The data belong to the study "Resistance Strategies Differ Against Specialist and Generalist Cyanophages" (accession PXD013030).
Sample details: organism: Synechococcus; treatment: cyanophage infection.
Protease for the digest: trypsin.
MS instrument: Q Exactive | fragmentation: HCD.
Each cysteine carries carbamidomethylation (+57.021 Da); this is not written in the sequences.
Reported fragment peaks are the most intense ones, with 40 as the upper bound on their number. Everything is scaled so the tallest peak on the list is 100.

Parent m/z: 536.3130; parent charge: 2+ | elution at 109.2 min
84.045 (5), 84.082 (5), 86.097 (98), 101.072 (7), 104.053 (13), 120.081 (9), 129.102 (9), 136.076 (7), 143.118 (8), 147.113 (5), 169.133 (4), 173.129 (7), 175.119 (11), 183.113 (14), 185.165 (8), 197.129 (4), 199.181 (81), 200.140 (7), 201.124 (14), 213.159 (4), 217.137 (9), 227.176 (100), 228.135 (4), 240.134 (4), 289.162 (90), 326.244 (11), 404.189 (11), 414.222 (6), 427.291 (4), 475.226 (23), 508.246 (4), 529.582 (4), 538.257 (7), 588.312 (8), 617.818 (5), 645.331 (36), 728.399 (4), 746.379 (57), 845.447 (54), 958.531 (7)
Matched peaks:
y1	175.119
y2	289.162
y3	404.189
y4	475.226
y5	588.312
y6	645.331
y7	746.379
y8	845.447
y9	958.531
b2	227.176
b3	326.244
b4	427.291
y8-H2O^2	414.222
a2	199.181
VT-CO internal	173.129
VT-H2O internal	183.113
LV-CO internal	185.165
VT internal	201.124
LV internal	213.159
imm L/I	86.097
First choice: ILVTGIAN(deam)NR 0.98
Modifications: deamidation on N8
Calculated mass: 1070.6084 Da
Precursor mass error: +2.8 ppm
Backbone bonds with an ion: 9 of 9
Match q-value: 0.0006